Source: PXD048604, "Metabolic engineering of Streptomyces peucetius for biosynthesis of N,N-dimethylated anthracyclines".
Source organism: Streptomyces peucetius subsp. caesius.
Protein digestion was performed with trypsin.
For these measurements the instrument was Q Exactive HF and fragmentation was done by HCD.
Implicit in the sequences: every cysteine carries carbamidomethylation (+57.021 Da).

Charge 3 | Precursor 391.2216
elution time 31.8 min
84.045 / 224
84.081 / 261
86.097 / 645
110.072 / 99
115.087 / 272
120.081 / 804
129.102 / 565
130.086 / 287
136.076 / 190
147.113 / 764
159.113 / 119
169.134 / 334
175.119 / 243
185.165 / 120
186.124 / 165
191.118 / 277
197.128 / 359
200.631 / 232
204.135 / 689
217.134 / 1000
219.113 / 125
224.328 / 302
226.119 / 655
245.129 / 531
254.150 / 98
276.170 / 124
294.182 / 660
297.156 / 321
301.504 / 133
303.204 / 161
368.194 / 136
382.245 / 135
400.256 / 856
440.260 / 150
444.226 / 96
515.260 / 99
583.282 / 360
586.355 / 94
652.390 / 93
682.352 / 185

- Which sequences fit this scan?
  FAPQAASVPVGK
Assignment confidence: 0.99

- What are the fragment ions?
  84.045 is immonium Q-NH3, 84.081 is immonium K-NH3, 120.081 is immonium F, 129.102 is y1-H2O, 130.086 is y1-NH3, 147.113 is y1, 186.124 is y2-H2O, 191.118 is a2, 200.631 is y4²⁺, 204.135 is y2, 219.113 is b2, 254.150 is internal-PVG, 297.156 is internal-APQ, 303.204 is y3, 368.194 is internal-APQA, 382.245 is y4-H2O, 400.256 is y4, 444.226 is b4, 515.260 is b5, 586.355 is y6

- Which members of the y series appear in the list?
  y1, y2, y3, y4 and y6.

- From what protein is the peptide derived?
  Large ribosomal subunit protein uL22 (rplV, A0ABY6IHZ5), residues 38 to 49.

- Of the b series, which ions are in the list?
  b2, b4 and b5.

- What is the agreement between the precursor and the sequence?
  The computed m/z is 391.2205; the error is therefore +2.8 ppm.